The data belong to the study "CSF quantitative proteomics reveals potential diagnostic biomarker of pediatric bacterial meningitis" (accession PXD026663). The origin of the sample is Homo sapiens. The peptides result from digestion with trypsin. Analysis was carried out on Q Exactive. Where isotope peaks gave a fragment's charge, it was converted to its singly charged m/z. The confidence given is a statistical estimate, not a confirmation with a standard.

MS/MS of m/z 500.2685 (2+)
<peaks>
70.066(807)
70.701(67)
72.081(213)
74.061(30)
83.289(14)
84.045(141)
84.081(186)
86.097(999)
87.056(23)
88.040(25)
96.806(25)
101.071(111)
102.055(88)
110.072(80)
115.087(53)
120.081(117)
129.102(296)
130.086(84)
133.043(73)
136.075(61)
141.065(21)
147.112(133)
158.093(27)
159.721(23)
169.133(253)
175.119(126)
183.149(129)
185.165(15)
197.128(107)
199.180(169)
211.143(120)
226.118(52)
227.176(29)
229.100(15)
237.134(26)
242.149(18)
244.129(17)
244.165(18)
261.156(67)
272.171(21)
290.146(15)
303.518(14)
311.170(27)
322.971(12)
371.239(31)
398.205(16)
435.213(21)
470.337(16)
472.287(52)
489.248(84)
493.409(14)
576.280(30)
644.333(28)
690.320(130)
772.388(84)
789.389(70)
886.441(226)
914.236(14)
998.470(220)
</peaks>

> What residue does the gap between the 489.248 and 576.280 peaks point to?
Observed difference: 87.032. Matching residue: serine (S). Residue mass: 87.032.

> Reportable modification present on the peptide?
No modifications to list.

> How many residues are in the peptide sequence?
It contains 9 residues.

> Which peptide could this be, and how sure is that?
LPVNSPMNK - secure

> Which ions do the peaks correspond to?
70.066	imm. P
72.081	imm. V
84.081	imm. K-NH3
86.097	imm. L/I
87.056	imm. N
129.102	y1-H2O
130.086	y1-NH3
147.112	y1
169.133	int(PV-CO)
183.149	a2
197.128	int(PV)
211.143	b2
229.100	int(PM)
244.129	y2-NH3
261.156	y2
311.170	int(PVN)
398.205	int(PVNS)
435.213	y8-NH3^2
489.248	y4
576.280	y5
690.320	y6
789.389	y7
886.441	y8

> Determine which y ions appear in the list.
y1, y2, y4, y5, y6, y7 and y8.

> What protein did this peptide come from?
Chromogranin-A (CHGA, P10645), residues 19 to 27.